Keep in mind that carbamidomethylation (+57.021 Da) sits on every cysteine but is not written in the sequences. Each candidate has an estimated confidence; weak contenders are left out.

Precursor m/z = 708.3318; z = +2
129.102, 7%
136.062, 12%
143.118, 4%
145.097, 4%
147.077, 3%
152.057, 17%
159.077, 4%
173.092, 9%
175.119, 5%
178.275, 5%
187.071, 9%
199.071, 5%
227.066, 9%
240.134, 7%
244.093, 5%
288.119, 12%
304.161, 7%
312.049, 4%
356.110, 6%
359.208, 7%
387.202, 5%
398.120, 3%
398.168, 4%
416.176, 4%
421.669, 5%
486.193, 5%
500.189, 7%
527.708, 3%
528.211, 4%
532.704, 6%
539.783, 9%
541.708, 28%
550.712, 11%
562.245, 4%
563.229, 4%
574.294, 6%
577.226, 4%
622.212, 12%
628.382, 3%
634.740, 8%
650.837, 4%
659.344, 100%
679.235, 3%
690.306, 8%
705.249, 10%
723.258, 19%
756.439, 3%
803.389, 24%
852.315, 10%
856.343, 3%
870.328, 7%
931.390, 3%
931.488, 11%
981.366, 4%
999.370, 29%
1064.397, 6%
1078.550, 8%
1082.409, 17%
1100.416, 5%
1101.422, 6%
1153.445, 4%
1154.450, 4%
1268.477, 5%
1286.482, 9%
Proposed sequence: GIS[+79.9663]FKLQEEER
Certainty: almost certain
Modifications: phosphorylation on S3 | Chemical formula: C58H95N16O23P | Share of listed intensity explained: 36% | Residues whose order the peaks leave open: G1-S3
Peak assignments:
129.102, 7% ?
136.062, 12% ?
143.118, 4% a2
145.097, 4% ?
147.077, 3% ?
152.057, 17% ?
159.077, 4% ?
173.092, 9% ?
175.119, 5% y1
178.275, 5% ?
187.071, 9% ?
199.071, 5% ?
227.066, 9% ?
240.134, 7% b3-H3PO4
244.093, 5% ?
288.119, 12% ?
304.161, 7% y2
312.049, 4% ?
356.110, 6% ?
359.208, 7% ?
387.202, 5% b4-H3PO4
398.120, 3% ?
398.168, 4% ?
416.176, 4% y3-NH3
421.669, 5% ?
486.193, 5% ?
500.189, 7% ?
527.708, 3% ?
528.211, 4% ?
532.704, 6% ?
539.783, 9% y8^2
541.708, 28% ?
550.712, 11% ?
562.245, 4% y4
563.229, 4% ?
574.294, 6% y9-H3PO4^2
577.226, 4% ?
622.212, 12% ?
628.382, 3% b6-H3PO4
634.740, 8% ?
650.837, 4% ?
659.344, 100% parent-H3PO4^2
679.235, 3% ?
690.306, 8% y5
705.249, 10% ?
723.258, 19% ?
756.439, 3% b7-H3PO4
803.389, 24% y6
852.315, 10% ?
856.343, 3% ?
870.328, 7% ?
931.390, 3% ?
931.488, 11% y7
981.366, 4% ?
999.370, 29% ?
1064.397, 6% ?
1078.550, 8% y8
1082.409, 17% ?
1100.416, 5% ?
1101.422, 6% ?
1153.445, 4% ?
1154.450, 4% ?
1268.477, 5% ?
1286.482, 9% ?

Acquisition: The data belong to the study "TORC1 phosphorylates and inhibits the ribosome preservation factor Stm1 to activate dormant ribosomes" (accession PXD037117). Species listed for the study: Saccharomyces cerevisiae and Homo sapiens. Recorded for this sample: extract: phosphopeptides (Fe(III)-IMAC enrichment). What were the spectra measured on? Orbitrap Fusion Lumos.